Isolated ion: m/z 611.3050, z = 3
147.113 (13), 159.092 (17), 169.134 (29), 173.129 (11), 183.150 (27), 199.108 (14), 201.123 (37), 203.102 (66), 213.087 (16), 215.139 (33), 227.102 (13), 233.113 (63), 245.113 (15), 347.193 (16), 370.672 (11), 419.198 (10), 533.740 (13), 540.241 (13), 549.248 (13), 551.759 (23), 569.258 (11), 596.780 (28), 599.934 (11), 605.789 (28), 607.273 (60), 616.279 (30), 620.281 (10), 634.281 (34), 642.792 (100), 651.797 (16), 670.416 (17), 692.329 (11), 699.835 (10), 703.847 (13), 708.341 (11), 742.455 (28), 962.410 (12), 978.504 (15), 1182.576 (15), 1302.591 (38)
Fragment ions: y(2) +VD = 233.113, b(8) = 962.410, b(11)++ +PAT = 616.279, b(12) +A = 1302.591, b(12)++ = 651.797, b(13)++ +L = 708.341, b(11)-H2O++ = 607.273, b(12)-H2O++ = 642.792
Assignment: FNNQAYHSPATALAIVD (fairly high, 90%)
PTMs: none
Elemental formula: C82H122N22O26
Error: +1.7 ppm
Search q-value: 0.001
Protein: Phospholipid-transporting ATPase ABCA3 (Abca3, Q8R420)
Protein positions: 1042-1058

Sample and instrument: A protease was not used on the sample before the peptides were measured. Instrument: Q Exactive.